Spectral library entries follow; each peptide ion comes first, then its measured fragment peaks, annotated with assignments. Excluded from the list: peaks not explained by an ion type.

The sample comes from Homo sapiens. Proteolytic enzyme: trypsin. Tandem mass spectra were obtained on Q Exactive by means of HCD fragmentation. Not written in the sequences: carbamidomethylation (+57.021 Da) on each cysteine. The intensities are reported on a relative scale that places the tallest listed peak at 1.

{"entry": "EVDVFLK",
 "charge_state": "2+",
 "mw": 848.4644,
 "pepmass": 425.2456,
 "peak_list": [[72.081, 0.162, "immonium V"], [84.045, 0.109, "immonium E-H2O"], [84.082, 0.130, "immonium K-NH3"], [86.097, 1.000, "immonium L/I"], [88.040, 0.051, "immonium D"], [102.056, 0.047, "a1"], [120.082, 0.163, "immonium F"], [129.104, 0.132, "y1-H2O"], [130.087, 0.071, "y1-NH3"], [147.115, 0.165, "y1"], [201.126, 0.815, "a2"], [215.105, 0.061, "internal VD"], [229.120, 0.089, "b2"], [260.199, 0.090, "y2"], [344.148, 0.044, "b3"], [362.173, 0.121, "internal DVF"], [407.267, 0.080, "y3"], [506.337, 0.043, "y4"], [621.369, 0.240, "y5"]]}
Chance of being right: 0.98

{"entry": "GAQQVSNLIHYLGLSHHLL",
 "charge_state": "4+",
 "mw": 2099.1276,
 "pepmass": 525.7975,
 "peak_list": [[240.100, 0.729, "b3-NH3"], [257.125, 0.759, "b3"], [382.246, 0.615, "y3"], [519.306, 0.222, "y4"], [595.328, 0.675, "y10++"], [606.344, 0.341, "y5"], [651.863, 0.430, "y11++"], [776.440, 0.703, "y7"], [808.949, 0.834, "y14++"], [809.457, 1.000, "y14++ isotope"], [889.527, 0.483, "y8"], [1052.594, 0.549, "y9"]]}
Chance of being right: 0.99

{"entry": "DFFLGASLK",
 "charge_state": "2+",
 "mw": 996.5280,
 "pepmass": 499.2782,
 "peak_list": [[84.082, 0.168, "immonium K-NH3"], [86.097, 0.908, "immonium L/I"], [88.040, 0.041, "a1"], [120.082, 0.642, "immonium F"], [129.104, 0.181, "y1-H2O"], [130.088, 0.069, "y1-NH3"], [147.115, 0.176, "y1"], [201.126, 0.133, "y4-NH3++"], [235.109, 1.000, "a2"], [260.200, 0.054, "y2"], [263.104, 0.330, "b2"], [347.232, 0.113, "y3"], [410.178, 0.064, "b3"], [475.292, 0.387, "y5"], [588.375, 0.302, "y6"], [735.446, 0.396, "y7"]]}
Chance of being right: 0.99